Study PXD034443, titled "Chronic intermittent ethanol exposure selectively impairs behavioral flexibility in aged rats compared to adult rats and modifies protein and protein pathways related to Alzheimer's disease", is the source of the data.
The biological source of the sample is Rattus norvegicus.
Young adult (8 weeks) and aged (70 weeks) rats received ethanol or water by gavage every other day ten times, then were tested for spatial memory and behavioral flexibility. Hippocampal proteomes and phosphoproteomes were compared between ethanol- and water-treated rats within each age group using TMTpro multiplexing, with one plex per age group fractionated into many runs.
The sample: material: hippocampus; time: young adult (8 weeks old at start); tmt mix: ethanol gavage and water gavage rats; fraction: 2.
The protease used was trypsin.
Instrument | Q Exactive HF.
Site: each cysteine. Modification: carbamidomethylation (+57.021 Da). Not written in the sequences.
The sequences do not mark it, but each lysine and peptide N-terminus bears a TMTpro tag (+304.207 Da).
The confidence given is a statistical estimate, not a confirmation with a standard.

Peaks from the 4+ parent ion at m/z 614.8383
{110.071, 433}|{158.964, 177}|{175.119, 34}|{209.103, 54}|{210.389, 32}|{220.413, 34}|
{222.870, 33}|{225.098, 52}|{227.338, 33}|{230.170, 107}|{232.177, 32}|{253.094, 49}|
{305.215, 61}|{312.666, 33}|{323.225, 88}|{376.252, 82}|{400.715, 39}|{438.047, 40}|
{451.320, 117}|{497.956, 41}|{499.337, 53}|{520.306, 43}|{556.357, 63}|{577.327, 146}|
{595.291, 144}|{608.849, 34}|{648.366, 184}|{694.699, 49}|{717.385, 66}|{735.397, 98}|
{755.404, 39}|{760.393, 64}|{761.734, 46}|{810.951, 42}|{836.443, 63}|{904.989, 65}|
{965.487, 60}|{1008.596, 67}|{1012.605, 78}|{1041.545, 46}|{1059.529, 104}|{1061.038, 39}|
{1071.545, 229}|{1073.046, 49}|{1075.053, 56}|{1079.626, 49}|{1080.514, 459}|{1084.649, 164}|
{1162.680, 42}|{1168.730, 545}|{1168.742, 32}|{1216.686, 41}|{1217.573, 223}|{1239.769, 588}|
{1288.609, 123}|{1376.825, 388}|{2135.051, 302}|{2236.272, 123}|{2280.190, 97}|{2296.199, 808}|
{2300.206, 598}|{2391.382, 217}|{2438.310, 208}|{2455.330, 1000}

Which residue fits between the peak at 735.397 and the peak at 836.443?
They sit 101.046 apart, and that matches threonine (T) (residue mass 101.048).

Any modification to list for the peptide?
Modifications to report: none.

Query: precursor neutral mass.
2455.324 Da, where the mass equals 4 times (m/z − 1.00728).

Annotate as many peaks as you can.
451.32 is y1 | 499.34 is y3(2+) | 556.36 is y4(2+) | 1168.73 is y5 | 1239.77 is y6 | 1376.83 is y7 | 497.96 is y8(3+) | 810.95 is y9(2+) | 904.99 is y11(2+) | 376.25 is b1 | 520.31 is b3 | 577.33 is b4 | 648.37 is b5 | 735.40 is b6 | 836.44 is b7 | 965.49 is b8 | 1080.51 is b9 | 1217.57 is b10 | 1288.61 is b11 | 717.39 is b6-H2O | 209.10 is int(HA) | 225.10 is int(DH-CO) | 253.09 is int(DH) | 110.07 is imm. H | 305.22 is tag ion

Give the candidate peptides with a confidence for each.
#1 AGSGASTEDHAGNNKK 99%

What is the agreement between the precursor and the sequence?
Error in ppm: +0.2 (calculated m/z 614.8382).

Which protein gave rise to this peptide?
PNMA family member 8B (Pnma8b, D3ZQN3), residues 607 to 622.

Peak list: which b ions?
b1, b3, b4, b5, b6, b7, b8, b9, b10 and b11.